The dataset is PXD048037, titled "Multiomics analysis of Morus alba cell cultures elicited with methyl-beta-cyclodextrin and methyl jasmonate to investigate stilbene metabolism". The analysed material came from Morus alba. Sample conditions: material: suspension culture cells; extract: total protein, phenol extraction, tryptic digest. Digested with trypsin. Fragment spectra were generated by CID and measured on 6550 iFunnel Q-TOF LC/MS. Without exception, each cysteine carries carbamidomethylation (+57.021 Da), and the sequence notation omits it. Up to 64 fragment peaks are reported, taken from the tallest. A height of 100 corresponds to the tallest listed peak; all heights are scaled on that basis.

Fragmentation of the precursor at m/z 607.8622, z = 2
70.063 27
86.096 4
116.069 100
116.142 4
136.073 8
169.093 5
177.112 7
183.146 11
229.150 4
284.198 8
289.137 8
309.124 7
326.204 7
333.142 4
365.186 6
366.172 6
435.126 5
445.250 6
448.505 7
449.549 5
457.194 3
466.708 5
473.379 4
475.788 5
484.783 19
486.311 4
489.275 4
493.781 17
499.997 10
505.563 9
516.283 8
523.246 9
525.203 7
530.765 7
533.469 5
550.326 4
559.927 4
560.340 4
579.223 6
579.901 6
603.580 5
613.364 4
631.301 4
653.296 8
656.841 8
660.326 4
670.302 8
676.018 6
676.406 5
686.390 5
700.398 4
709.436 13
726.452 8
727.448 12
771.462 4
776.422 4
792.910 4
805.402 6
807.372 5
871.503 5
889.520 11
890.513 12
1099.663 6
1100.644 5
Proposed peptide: ATGK(+43.01)IVIYPIP - low, 45%; else (+43.01)-ATGKIVIYPIP - very low, 35%
Precursor neutral mass: 1213.710 Da
Interpreted peaks, assuming the first: 116.07 (y1) | 229.15 (y2) | 326.20 (y3) | 489.28 (y4) | 613.36 (b6) | 726.45 (b7) | 889.52 (b8) | 445.25 (b8 2+) | 493.78 (b9 2+) | 1099.66 (b10) | 550.33 (b10 2+) | 709.44 (b7-NH3) | 871.50 (b8-H2O) | 484.78 (b9-H2O 2+) | 70.06 (imm(P)) | 86.10 (imm(L/I)) | 136.07 (imm(Y))